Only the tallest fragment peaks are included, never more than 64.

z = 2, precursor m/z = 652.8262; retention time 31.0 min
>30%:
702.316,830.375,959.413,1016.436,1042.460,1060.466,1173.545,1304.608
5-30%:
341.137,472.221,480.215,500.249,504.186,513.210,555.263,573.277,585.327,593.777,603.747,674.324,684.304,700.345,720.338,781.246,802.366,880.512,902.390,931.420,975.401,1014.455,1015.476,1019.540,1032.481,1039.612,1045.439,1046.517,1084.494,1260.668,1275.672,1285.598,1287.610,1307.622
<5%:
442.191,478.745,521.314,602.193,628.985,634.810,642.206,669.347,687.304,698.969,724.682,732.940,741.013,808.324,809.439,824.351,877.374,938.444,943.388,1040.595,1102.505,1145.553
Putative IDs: {"REWTEQETLL": "99%"}
Formula: C57H89N15O20; Calculated monoisotopic mass: 1303.6408 Da; Error: -2.3 ppm; Bonds covered: 7 of 9
Assigned peaks: 1060.466 is b(8), 1042.460 is b(8)-H2O, 959.413 is b(7), 830.375 is b(6), 702.316 is b(5), 1173.545 is b(9), 472.221 is b(3), 573.277 is b(4), 555.263 is b(4)-H2O, 1032.481 is a(8), 674.324 is a(5), 931.420 is a(7), 480.215 is b(7) 2+, 684.304 is b(5)-H2O, 585.327 is y(5)-H2O, 1145.553 is a(9)

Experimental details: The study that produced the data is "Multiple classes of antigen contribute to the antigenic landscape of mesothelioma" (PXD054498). Sample source (organism): Homo sapiens. Sample details: material: pleural effusion cells; clinical group: epithelioid malignant pleural mesothelioma; extract: HLA class I peptides (W6/32 immunoprecipitation). Was there a digestion step? No, the peptides were measured without protease treatment. Note that the instrument was Bruker Daltonics timsTOF series.